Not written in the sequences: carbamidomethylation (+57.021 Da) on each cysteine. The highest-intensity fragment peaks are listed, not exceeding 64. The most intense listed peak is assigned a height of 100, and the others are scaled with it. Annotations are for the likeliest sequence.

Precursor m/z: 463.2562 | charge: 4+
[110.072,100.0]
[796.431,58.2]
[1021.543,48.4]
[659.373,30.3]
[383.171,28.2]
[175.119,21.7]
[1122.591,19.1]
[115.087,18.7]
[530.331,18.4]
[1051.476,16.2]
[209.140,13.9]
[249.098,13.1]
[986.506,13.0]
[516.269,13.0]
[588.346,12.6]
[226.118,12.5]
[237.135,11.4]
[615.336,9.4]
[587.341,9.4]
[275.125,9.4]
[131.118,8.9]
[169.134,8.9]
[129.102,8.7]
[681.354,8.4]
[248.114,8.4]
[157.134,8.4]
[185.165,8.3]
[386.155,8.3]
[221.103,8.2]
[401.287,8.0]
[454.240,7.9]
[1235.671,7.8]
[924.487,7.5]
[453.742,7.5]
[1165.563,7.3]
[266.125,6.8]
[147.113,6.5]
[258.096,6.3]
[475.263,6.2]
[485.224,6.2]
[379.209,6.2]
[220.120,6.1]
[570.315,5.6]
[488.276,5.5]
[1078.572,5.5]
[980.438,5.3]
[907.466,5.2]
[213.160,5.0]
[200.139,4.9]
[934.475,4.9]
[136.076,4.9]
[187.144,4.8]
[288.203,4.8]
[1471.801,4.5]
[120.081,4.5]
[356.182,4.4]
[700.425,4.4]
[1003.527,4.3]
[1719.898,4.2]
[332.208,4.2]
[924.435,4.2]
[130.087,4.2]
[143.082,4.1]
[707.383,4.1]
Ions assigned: 175.119 y1+, 288.203 y2+, 401.287 y3+, 530.331 y4+, 659.373 y5+, 796.431 y6+, 924.487 y7+, 1021.543 y8+, 1122.591 y9+, 1235.671 y10+, 1471.801 y12+, 379.209 b3+, 516.269 b4+, 615.336 b5+, 907.466 y7-NH3+, 453.742 y7-H2O++, 454.240 y7-NH3++, 1003.527 y8-H2O+, 1719.898 y14-NH3+, 488.276 a4+, 587.341 a5+, 185.165 internal VI-CO, 209.140 internal HV-CO, 213.160 internal VI, 226.118 internal PQ, 237.135 internal HV, 266.125 internal QH, 275.125 internal HH, 110.072 imm. H
Match: IQHHVITPQHEEIIR
How sure: 0.99
Other candidates: none close
Modified residues: none
Precursor mass error: -0.1 ppm
Share of listed intensity explained: 63%
Bonds covered: 12 of 14
Measured neutral mass: 1848.996 Da
Order not shown by the fragments: I1-H3

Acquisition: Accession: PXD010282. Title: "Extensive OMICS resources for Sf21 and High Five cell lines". Organisms in this study: Spodoptera frugiperda and Trichoplusia ni. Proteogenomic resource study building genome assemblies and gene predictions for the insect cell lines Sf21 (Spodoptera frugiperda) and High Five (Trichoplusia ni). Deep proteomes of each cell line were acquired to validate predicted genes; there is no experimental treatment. Sample conditions: strain: Sf21; material: cells; extract: tryptic peptides, high pH reversed-phase prefractionated; method: MaxQuant Andromeda peak list, HCD FTMS. The proteins had been digested by trypsin. The peak lists were processed by MaxQuant, which moves fragments of known charge to their 1+ m/z.